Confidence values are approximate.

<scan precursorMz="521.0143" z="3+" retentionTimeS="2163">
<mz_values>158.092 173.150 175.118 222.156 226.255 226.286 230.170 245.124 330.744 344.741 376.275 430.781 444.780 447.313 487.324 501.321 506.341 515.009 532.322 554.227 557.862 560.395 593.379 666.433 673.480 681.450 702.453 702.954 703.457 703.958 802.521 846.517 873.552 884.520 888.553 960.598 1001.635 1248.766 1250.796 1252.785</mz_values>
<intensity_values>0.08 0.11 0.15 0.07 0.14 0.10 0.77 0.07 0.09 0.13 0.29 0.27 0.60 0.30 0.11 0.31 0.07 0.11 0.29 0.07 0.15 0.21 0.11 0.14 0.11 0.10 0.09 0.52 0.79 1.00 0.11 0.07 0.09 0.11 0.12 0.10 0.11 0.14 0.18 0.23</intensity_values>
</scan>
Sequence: (tmt)-K(tmt)TEALLAK(tmt)
Confidence in the match: medium, 65%
Other possibilities: (tmt)-K(tmt)TELALAK(tmt) (very low, 5%)
These differ by one swap of neighbours.
Fragment annotation, taking the likeliest candidate: tag ion at 230.170, b2²⁺ at 344.741, y1 at 376.275, b4²⁺ at 444.780, y2 at 447.313, b5²⁺ at 501.321, parent-H2O³⁺ at 515.009, b6²⁺ at 557.862, y3 at 560.395, b7²⁺ at 593.379, y4 at 673.480, y6 at 873.552, b4 at 888.553, b5 at 1001.635

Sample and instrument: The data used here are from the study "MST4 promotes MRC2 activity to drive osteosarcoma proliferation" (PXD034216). Organism(s): Homo sapiens. Sample conditions: strain: SaOS-2; material: osteosarcoma cells; tmt mix: MST4 overexpression and empty vector control, three replicates each. Digestion of the proteins employed trypsin. MS/MS on Orbitrap Fusion, fragmentation by HCD.